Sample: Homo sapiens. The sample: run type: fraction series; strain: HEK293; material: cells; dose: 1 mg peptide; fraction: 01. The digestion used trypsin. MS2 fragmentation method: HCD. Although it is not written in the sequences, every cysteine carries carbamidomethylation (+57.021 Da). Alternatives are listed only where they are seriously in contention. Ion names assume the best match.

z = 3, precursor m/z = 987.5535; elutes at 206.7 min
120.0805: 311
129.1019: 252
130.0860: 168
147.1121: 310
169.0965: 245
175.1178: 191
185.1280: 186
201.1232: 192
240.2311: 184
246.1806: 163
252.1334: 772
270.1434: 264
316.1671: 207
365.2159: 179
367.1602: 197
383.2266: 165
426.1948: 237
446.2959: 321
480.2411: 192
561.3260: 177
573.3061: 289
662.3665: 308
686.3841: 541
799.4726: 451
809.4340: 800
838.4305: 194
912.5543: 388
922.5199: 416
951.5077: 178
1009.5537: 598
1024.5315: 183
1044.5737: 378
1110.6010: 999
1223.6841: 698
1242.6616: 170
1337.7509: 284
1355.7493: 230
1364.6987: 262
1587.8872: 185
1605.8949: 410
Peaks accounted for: 147.1121 is y1 | 246.1806 is y2 | 446.2959 is y4 | 561.3260 is y5 | 662.3665 is y6 | 809.4340 is y7 | 922.5199 is y8 | 1009.5537 is y9 | 1110.6010 is y10 | 1223.6841 is y11 | 1605.8949 is y15 | 185.1280 is b2 | 316.1671 is b3 | 573.3061 is b6 | 686.3841 is b7 | 799.4726 is b8 | 912.5543 is b9 | 1242.6616 is b13 | 1355.7493 is b14 | 129.1019 is y1-H2O | 130.0860 is y1-NH3 | 1587.8872 is y15-H2O | 1337.7509 is b14-H2O | 169.0965 is int PA | 201.1232 is int LS | 252.1334 is int PAT-H2O | 270.1434 is int PAT | 383.2266 is int TLPA | 120.0805 is imm F
Hits:
  LAMLSGILLGN[+0.9840]GTLPATILTSLFTDSLVK (0.99)
Modified residues: deamidation on N11
Formula: C135H230N30O41S
Theoretical neutral mass: 2959.6555 Da
Backbone bonds with an ion: 18 of 28
Protein match: eIF5-mimic protein 1 (BZW2, Q9Y6E2)
Position in protein: 151-179
Neutral mass: 2959.639 Da